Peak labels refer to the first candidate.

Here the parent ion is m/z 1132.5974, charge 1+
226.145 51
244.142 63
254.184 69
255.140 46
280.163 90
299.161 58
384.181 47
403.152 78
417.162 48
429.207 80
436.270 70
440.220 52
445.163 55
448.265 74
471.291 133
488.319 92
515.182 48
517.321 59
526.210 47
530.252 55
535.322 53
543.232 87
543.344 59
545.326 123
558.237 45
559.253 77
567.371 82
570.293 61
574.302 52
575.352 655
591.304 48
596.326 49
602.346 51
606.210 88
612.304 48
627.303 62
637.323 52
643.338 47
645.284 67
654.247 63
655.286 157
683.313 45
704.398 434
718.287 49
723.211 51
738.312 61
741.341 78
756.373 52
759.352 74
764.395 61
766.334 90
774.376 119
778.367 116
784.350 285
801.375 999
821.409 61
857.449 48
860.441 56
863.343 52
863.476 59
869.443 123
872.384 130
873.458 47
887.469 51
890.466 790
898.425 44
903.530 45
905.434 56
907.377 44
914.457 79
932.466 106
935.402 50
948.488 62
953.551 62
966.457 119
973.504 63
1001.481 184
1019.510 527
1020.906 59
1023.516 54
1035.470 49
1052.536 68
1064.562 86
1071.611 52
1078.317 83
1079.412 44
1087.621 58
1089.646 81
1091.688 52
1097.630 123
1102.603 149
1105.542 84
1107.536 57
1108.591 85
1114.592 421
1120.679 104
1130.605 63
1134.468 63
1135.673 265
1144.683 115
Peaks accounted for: y4 (488.319), y5 +S (575.352), y6 +E (704.398), y8 +GE (890.466), y9 +E (1019.510), b4 (429.207), b5 +E (558.237), b6 +S (645.284), b7 +R (801.375), b8 +I (914.457), b9 +S (1001.481), y8-NH3 (873.458), b7-NH3 (784.350), a5 (530.252), a9 (973.504), p-H2O (1114.592), int. SR (244.142), int. GEES (403.152), int. EGEE (445.163)
Proposed peptide: LEGEESRISL
Match confidence: 99%
Theoretical neutral mass: 1131.5772 Da
Precursor error: +11.4 ppm
Bonds covered: 8 of 9
From protein: Vimentin (VIM, P08670)
Protein positions: 404-413

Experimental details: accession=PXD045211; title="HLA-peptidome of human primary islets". This sample is of Homo sapiens origin. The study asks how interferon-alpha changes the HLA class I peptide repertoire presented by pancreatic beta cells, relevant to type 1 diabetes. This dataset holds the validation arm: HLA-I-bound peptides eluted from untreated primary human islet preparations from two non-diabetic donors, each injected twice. Sample conditions: material: pancreatic islets; clinical group: non-diabetic donor; treatment: none (untreated); extract: HLA class I-bound peptides (W6/32 immunoprecipitation). Digestion: none; peptides measured without protease treatment. Source instrument: timsTOF SCP.